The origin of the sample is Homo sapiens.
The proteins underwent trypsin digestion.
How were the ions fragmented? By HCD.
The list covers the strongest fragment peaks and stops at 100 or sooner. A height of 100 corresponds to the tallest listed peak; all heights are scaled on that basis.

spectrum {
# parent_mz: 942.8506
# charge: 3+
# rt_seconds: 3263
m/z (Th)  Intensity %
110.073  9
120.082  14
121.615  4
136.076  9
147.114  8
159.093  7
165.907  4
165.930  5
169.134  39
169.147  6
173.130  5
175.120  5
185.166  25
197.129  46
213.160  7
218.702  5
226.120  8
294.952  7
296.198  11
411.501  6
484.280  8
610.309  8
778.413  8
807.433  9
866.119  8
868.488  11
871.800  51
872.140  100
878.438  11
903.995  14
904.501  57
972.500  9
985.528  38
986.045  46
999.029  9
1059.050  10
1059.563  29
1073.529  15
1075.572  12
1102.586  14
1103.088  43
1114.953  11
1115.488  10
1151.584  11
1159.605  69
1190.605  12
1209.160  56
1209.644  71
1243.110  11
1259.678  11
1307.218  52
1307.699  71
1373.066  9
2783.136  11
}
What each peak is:
- 175.120: y1
- 868.488: y14²⁺
- 903.995: y15²⁺
- 985.528: y16²⁺
- 1059.050: y17²⁺
- 1102.586: y18²⁺
- 1159.605: y19²⁺
- 1307.218: y22²⁺
- 871.800: y22³⁺
- 213.160: b2
- 185.166: a2
- 296.198: internal-PVV
- 110.073: H immonium
- 120.082: F immonium
- 136.076: Y immonium
- 159.093: W immonium
- 872.140: y22³⁺ M+1
- 904.501: y15²⁺ M+1
- 1103.088: y18²⁺ M+1
Interpretation: VIPVVNSFYAATFLHLAHVWRTQR with an M+1 precursor
Estimated confidence: 0.75
Close rivals: VIPVVN[Deamidated]SFYAATFLHLAHVWRTQR - 0.15
A deamidated peptide is hard to tell from a heavier isotope of the unmodified one.
Taxon: Homo sapiens